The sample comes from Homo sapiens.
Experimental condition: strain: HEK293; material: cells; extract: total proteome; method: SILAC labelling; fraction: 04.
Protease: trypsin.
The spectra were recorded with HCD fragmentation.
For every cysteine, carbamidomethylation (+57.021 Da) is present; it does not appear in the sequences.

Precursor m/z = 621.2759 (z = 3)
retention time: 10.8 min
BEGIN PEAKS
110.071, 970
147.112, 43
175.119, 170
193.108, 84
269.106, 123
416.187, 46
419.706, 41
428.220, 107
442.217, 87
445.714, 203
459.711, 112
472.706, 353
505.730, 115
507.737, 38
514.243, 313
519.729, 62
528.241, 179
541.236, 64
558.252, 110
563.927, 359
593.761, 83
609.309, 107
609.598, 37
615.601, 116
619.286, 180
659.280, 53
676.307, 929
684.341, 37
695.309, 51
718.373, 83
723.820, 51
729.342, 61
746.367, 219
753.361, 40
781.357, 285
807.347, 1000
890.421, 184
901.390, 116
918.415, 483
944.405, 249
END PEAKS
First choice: GDSRGPPNHHMGPMSER [99%]
Calculated mass: 1860.8108 Da; Precursor error: -2.6 ppm; Explained intensity: 79%; Cleavages seen: 9 of 16; Protein: pre-mRNA 3' end processing protein WDR33 (WDR33, Q9C0J8); Position in protein: 957-973; Taxon: Homo sapiens; Precursor neutral mass: 1860.806 Da; Order not fixed by the main ion series: G1-D2, S3-R4, P6-N8, P13-E16
Fragment assignments:
BEGIN PEAKS
110.071, 970 imm. H
147.112, 43 n/a
175.119, 170 y1
193.108, 84 n/a
269.106, 123 HM internal
416.187, 46 b4
419.706, 41 n/a
428.220, 107 n/a
442.217, 87 n/a
445.714, 203 n/a
459.711, 112 b9(2+)
472.706, 353 y8(2+)
505.730, 115 n/a
507.737, 38 n/a
514.243, 313 n/a
519.729, 62 b10-NH3(2+)
528.241, 179 b10(2+)
541.236, 64 y9(2+)
558.252, 110 n/a
563.927, 359 y15(3+)
593.761, 83 b11(2+)
609.309, 107 n/a
609.598, 37 n/a
615.601, 116 precursor-NH3(3+)
619.286, 180 y5
659.280, 53 y6-NH3
676.307, 929 y6
684.341, 37 n/a
695.309, 51 y12(2+)
718.373, 83 n/a
723.820, 51 y13(2+)
729.342, 61 n/a
746.367, 219 n/a
753.361, 40 a8
781.357, 285 b8
807.347, 1000 y7
890.421, 184 a9
901.390, 116 b9-NH3
918.415, 483 b9
944.405, 249 y8
END PEAKS